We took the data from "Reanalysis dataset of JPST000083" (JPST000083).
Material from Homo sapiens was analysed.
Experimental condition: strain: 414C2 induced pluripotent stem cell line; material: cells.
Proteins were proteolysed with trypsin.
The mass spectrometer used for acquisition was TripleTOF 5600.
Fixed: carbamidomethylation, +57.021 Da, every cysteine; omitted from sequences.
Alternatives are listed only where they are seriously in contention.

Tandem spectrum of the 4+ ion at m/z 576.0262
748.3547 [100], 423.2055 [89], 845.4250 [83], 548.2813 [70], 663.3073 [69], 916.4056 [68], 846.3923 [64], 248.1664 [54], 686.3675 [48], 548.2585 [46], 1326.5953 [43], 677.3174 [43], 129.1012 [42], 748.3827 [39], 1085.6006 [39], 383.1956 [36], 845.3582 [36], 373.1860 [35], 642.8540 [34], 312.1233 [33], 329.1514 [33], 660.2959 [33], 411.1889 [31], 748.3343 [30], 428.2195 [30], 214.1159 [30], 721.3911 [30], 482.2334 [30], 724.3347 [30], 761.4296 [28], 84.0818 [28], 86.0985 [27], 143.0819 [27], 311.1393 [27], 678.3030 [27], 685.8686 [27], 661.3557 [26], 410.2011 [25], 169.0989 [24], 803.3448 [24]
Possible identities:
1. QAEVANQETKEDLPAENGETK (confidence 90%)
Formula: C94H153N27O40
Precursor mass error: -0.5 ppm
Matched intensity: 54%
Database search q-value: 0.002
Taxon: Homo sapiens
Order taken from the database: Q1-E3, A5-L13, N17-E19, T20-K21
Peak identities:
748.3547 [100] (y(7)), 423.2055 [89] (y(8) 2+), 845.4250 [83] (y(8)), 548.2813 [70] (n/a), 663.3073 [69] (b(12)-H2O 2+), 916.4056 [68] (n/a), 846.3923 [64] (n/a), 248.1664 [54] (y(2)), 686.3675 [48] (n/a), 548.2585 [46] (y(5)), 1326.5953 [43] (b(12)-NH3), 677.3174 [43] (y(6)), 129.1012 [42] (n/a), 748.3827 [39] (n/a), 1085.6006 [39] (n/a), 383.1956 [36] (n/a), 845.3582 [36] (n/a), 373.1860 [35] (n/a), 642.8540 [34] (n/a), 312.1233 [33] (b(3)-NH3), 329.1514 [33] (b(3)), 660.2959 [33] (y(6)-NH3), 411.1889 [31] (b(4)-NH3), 748.3343 [30] (n/a), 428.2195 [30] (b(4)), 214.1159 [30] (n/a), 721.3911 [30] (n/a), 482.2334 [30] (b(5)-NH3), 724.3347 [30] (b(7)-NH3), 761.4296 [28] (n/a), 84.0818 [28] (K-NH3 immonium), 86.0985 [27] (L/I immonium), 143.0819 [27] (n/a), 311.1393 [27] (b(3)-H2O), 678.3030 [27] (n/a), 685.8686 [27] (n/a), 661.3557 [26] (n/a), 410.2011 [25] (b(4)-H2O), 169.0989 [24] (internal PA), 803.3448 [24] (n/a)